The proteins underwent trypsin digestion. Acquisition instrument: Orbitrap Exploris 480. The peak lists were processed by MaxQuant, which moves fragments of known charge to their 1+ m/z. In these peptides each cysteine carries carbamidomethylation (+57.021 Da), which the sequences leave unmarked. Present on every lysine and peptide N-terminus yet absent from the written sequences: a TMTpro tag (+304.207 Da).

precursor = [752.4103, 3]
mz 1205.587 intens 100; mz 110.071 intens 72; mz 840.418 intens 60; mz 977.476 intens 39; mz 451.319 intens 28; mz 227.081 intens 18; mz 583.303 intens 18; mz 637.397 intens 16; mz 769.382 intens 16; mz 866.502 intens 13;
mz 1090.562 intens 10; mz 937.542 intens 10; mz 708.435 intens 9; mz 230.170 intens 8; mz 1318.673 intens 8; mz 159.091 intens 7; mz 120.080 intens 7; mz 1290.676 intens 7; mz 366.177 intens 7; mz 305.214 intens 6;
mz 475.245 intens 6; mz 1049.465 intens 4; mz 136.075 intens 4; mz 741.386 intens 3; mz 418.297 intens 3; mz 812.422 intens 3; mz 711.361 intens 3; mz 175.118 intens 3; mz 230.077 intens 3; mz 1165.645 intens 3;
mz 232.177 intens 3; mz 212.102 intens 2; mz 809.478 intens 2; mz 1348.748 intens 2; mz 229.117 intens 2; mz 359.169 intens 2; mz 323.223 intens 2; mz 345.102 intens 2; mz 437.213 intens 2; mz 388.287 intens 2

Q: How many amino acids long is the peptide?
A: A total of 14 residues.

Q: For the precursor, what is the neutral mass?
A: 2254.209 Da; that is (m/z − 1.00728) times 3.

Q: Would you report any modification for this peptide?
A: Nope.

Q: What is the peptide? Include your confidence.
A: YDWAHLDIAGTAWK (prob. 99%)

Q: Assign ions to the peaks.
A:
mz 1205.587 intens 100 [b_7]; mz 110.071 intens 72 [imm(H)]; mz 840.418 intens 60 [b_4]; mz 977.476 intens 39 [b_5]; mz 451.319 intens 28 [y_1]; mz 227.081 intens 18 [unknown]; mz 583.303 intens 18 [b_2]; mz 637.397 intens 16 [y_2]; mz 769.382 intens 16 [b_3]; mz 866.502 intens 13 [y_5];
mz 1090.562 intens 10 [b_6]; mz 937.542 intens 10 [y_6]; mz 708.435 intens 9 [y_3]; mz 230.170 intens 8 [unknown]; mz 1318.673 intens 8 [b_8]; mz 159.091 intens 7 [imm(W)]; mz 120.080 intens 7 [unknown]; mz 1290.676 intens 7 [a_8]; mz 366.177 intens 7 [int(HLD)]; mz 305.214 intens 6 [whole tag];
mz 475.245 intens 6 [unknown]; mz 1049.465 intens 4 [unknown]; mz 136.075 intens 4 [imm(Y)]; mz 741.386 intens 3 [a_3]; mz 418.297 intens 3 [unknown]; mz 812.422 intens 3 [a_4]; mz 711.361 intens 3 [unknown]; mz 175.118 intens 3 [unknown]; mz 230.077 intens 3 [unknown]; mz 1165.645 intens 3 [y_8];
mz 232.177 intens 3 [unknown]; mz 212.102 intens 2 [unknown]; mz 809.478 intens 2 [y_4]; mz 1348.748 intens 2 [unknown]; mz 229.117 intens 2 [int(LD)]; mz 359.169 intens 2 [int(TAW)]; mz 323.223 intens 2 [unknown]; mz 345.102 intens 2 [unknown]; mz 437.213 intens 2 [int(AHLD)]; mz 388.287 intens 2 [unknown]